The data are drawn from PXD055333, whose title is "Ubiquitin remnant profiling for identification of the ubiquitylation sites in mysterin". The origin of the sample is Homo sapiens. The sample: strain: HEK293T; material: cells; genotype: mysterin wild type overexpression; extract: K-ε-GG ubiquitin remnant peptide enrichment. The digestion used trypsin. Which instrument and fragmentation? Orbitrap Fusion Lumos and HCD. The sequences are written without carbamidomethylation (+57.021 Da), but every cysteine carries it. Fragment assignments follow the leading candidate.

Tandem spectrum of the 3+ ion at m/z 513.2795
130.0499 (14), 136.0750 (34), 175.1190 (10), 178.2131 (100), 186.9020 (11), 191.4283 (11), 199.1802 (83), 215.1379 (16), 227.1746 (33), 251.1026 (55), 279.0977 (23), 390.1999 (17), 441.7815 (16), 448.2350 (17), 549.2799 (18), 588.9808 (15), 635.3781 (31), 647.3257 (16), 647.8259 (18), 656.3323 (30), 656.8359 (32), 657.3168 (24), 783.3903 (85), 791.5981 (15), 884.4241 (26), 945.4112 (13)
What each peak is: 783.39: y6, 199.18: a2, 227.17: b2, 656.84: y10²⁺ 13C, 656.33: y10²⁺, 884.42: y7, 647.83: y10-NH3²⁺, 549.28: y4, 448.24: y3, 647.33: y10-H2O²⁺, 175.12: y1
Proposed peptide: LLANK[GG]TPHTWSR (0.99)
Modified residues: a diglycine remnant of ubiquitin on K5 | Elemental formula: C68H108N22O19 | Precursor error: +0.4 ppm | Matched intensity: 48% | Source protein: Integrator complex subunit 7 (INTS7, Q9NVH2) | Location: 278-289 | Taxon: Homo sapiens | Residues the ladder does not order: A3-K5, P7-H8, W10-S11